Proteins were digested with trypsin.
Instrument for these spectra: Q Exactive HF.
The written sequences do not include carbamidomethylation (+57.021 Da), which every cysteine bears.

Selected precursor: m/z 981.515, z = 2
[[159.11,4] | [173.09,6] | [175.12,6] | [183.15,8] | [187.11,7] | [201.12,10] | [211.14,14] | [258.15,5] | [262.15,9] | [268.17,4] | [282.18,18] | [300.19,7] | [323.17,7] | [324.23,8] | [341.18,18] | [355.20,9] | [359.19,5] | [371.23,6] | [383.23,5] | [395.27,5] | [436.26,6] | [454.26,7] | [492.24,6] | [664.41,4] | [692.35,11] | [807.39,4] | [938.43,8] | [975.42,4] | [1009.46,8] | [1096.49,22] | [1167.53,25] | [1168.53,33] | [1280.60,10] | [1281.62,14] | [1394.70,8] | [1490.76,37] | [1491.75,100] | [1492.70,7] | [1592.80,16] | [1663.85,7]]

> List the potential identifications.
ISVATPLLASAMDTVTESR (secure, 99%)

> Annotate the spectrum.
y1 = 175.12, y2 = 262.15, y4 = 492.24, y6 = 692.35, y7 = 807.39, y8 = 938.43, y9 = 1009.46, y10 = 1096.49, y11 = 1167.53, y12 = 1280.60, y14 = 1490.76, b2 = 201.12, b3 = 300.19, b4 = 371.23, b3-H2O = 282.18, b5-H2O = 454.26, b7-H2O = 664.41, int. SVA = 258.15, int. PLL = 324.23, int. SVAT = 359.19, int. ATPL = 383.23, int. PLLA = 395.27, y11 13C = 1168.53